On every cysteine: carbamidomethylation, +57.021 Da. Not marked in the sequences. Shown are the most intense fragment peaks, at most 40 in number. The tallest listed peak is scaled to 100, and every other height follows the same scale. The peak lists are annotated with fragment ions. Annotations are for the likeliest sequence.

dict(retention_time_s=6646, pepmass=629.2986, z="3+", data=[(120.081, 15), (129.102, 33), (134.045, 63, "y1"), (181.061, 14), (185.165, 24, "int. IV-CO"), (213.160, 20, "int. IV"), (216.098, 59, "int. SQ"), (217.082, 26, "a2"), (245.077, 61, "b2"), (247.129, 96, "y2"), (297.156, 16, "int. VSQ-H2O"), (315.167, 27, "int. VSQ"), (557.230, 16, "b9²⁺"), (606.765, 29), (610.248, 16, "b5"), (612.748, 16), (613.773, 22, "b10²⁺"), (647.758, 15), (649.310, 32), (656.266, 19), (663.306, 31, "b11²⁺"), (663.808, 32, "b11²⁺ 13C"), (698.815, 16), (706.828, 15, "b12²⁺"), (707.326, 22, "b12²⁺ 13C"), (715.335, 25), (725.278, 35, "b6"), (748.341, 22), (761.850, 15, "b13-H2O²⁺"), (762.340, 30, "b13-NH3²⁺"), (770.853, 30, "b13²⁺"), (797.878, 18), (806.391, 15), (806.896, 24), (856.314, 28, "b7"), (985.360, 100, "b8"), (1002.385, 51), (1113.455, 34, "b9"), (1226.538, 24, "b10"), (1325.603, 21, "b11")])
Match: DEIDHDMEKIVSQVLD, secure, 99%
Molecular formula: C79H128N20O31S | Calculated monoisotopic mass: 1884.8775 Da | Matched intensity: 72% | Cleavages seen: 12 of 15 | Protein's organism: Trichoplusia ni | Measured neutral mass: 1884.874 Da | Order not fixed by the main ion series: D1-E2, I3-H5

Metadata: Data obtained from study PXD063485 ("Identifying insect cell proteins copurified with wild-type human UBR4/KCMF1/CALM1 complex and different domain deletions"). Species of origin: Trichoplusia ni. Sample details: strain: High Five cells; material: purified recombinant human UBR4/KCMF1/CALM1 complex with copurified insect proteins; extract: HisTrap affinity and size-exclusion purification. Enzyme: Asp-N. Measured on Orbitrap Exploris 480 (HCD).